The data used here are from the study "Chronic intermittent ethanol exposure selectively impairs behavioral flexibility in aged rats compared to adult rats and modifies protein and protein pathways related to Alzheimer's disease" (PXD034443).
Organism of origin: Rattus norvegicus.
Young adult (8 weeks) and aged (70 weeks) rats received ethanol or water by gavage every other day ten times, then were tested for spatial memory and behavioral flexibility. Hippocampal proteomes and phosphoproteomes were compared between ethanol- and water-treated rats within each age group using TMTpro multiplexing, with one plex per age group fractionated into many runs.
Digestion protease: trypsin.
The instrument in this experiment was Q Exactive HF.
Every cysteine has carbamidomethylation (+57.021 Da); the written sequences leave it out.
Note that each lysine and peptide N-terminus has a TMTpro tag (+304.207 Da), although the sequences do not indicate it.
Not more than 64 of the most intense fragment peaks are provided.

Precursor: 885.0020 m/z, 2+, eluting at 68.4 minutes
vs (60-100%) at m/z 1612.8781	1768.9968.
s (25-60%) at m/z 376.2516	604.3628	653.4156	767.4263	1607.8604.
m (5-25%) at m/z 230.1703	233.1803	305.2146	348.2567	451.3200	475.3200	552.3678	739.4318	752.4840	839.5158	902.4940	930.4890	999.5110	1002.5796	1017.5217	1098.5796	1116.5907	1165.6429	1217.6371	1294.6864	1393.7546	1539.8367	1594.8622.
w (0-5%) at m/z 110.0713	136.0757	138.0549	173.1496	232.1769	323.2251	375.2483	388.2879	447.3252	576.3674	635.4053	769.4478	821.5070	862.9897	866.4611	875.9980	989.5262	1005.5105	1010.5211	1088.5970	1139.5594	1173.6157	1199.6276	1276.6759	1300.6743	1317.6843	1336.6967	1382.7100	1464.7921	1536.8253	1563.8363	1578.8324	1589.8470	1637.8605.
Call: AVEYYSVTTK (confidence 99%)
Mods: only the fixed ones; Molecular formula: C69[13C]14H131N13[15N]4O24; Theoretical neutral mass: 1767.9904 Da; Precursor error: -0.5 ppm; Bond coverage: 9 of 9; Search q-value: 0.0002; Residues the ladder does not order: none
Fragment annotation: 1768.9968 parent, 604.3628 b3, 653.4156 y3, 767.4263 b4, 376.2516 b1, 1017.5217 b6, 839.5158 y5, 930.4890 b5, 451.3200 y1, 475.3200 b2, 552.3678 y2, 1002.5796 y6, 1098.5796 b7-H2O, 1165.6429 y7, 305.2146 whole tag, 1116.5907 b7, 752.4840 y4, 1294.6864 y8, 999.5110 b6-H2O, 1217.6371 b8, 1393.7546 y9, 348.2567 a1, 739.4318 a4, 902.4940 a5, 875.9980 parent-H2O 2+, 1300.6743 b9-H2O, 1088.5970 a7, 1199.6276 b8-H2O, 447.3252 a2, 576.3674 a3, 136.0757 immonium Y, 989.5262 a6, 1276.6759 y8-H2O, 821.5070 y5-H2O, 635.4053 y3-H2O